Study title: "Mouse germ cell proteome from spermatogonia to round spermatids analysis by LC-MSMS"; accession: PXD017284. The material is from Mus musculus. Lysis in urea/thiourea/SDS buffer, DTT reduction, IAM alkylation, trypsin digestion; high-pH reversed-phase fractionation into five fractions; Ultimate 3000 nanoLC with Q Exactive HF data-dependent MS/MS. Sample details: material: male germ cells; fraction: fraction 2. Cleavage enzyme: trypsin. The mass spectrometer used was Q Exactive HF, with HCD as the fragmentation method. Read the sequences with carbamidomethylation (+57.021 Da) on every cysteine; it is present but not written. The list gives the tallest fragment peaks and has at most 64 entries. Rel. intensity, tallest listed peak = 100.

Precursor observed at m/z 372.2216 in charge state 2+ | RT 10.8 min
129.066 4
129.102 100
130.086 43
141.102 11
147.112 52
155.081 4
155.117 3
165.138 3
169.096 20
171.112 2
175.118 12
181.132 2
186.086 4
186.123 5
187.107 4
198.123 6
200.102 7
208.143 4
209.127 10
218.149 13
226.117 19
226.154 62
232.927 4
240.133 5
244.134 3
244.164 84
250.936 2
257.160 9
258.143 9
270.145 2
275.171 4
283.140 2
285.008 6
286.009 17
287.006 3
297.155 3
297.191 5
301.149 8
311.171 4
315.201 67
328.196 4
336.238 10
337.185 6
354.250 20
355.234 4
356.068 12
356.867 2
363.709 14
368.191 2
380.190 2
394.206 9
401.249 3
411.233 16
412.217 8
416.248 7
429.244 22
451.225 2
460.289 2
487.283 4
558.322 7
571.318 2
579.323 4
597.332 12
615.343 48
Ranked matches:
  KGAATPAK (confidence 99%)
Modified residues: none; Elemental formula: C32H58N10O10; Precursor error: -6.8 ppm; Bond coverage: 7 of 7; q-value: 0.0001; Protein match: Nucleolin (Ncl, P09405); Taxon: Mus musculus; Observed mass: 742.429 Da
Assignments:
- y1, 147.112
- y2, 218.149
- y3, 315.201
- y4, 416.248
- y5, 487.283
- y6, 558.322
- y7, 615.343
- b2, 186.123
- b3, 257.160
- b4, 328.196
- b5, 429.244
- b7, 597.332
- y1-18, 129.102
- y1-17, 130.086
- y3-18, 297.191
- b2-17, 169.096
- b3-17, 240.133
- b4-17, 311.171
- b5-18, 411.233
- b5-17, 412.217
- b7-18, 579.323
- a5, 401.249
- precursor-17^2, 363.709
- GA internal, 129.066
- GAA internal, 200.102
- ATP internal, 270.145
- GAAT internal, 301.149